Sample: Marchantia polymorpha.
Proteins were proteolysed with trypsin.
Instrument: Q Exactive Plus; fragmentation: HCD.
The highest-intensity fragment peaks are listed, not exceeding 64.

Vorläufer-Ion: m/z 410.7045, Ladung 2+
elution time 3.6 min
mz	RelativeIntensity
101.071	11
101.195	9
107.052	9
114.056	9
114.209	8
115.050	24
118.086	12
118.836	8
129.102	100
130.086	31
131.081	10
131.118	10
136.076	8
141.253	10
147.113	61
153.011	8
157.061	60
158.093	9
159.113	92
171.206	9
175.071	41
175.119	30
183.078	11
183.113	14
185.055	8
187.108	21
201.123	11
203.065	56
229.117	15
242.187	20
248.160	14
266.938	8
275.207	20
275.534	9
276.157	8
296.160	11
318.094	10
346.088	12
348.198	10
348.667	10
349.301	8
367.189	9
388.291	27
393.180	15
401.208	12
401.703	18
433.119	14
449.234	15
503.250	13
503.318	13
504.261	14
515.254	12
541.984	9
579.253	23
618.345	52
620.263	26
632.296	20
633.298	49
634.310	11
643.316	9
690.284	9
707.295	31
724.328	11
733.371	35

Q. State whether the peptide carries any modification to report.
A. No, none.

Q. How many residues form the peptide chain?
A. Residue count: 7.

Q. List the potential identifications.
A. {"SDDDLKK": "99%"}

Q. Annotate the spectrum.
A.
mz,ion
147.113,y1
275.207,y2
388.291,y3
503.318,y4
618.345,y5
733.371,y6
367.189,y6 2+
203.065,b2
318.094,b3
433.119,b4
129.102,y1-H2O
130.086,y1-NH3
185.055,b2-H2O
175.071,a2
401.703,precursor-H2O 2+
346.088,internal DDD

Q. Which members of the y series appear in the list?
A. y1, y2, y3, y4, y5 and y6.